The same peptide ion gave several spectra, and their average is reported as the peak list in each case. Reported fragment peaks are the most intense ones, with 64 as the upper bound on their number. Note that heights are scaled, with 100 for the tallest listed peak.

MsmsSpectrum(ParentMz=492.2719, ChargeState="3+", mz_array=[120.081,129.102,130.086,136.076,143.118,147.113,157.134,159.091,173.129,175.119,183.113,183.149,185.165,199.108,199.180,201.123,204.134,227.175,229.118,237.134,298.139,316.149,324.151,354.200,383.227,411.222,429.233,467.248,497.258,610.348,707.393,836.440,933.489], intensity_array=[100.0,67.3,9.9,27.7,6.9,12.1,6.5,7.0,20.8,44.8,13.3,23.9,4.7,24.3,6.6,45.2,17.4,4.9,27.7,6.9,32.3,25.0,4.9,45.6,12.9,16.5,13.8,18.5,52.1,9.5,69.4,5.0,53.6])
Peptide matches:
* IDSIIPEPLGGAHR (0.99)
Monoisotopic mass: 1473.7940 Da | Bond coverage: 9 of 13 | Source protein: Acetyl-coenzyme A carboxylase carboxyl transferase subunit alpha (accA, P0ABD5) | Location: 264-277 | Order not shown by the fragments: I1-D2, G10-H13
Identified fragments: y1 = 175.119 | y5 = 497.258 | y6 = 610.348 | y7 = 707.393 | y7^2 = 354.200 | y8 = 836.440 | y9 = 933.489 | y9^2 = 467.248 | b2 = 229.118 | b3 = 316.149 | b4 = 429.233 | b3-18 = 298.139 | b4-18 = 411.222 | a2 = 201.123 | internal II-28 = 199.180 | internal II = 227.175 | internal PEP = 324.151

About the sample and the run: The sample comes from Escherichia coli. Fragment ions were generated by HCD.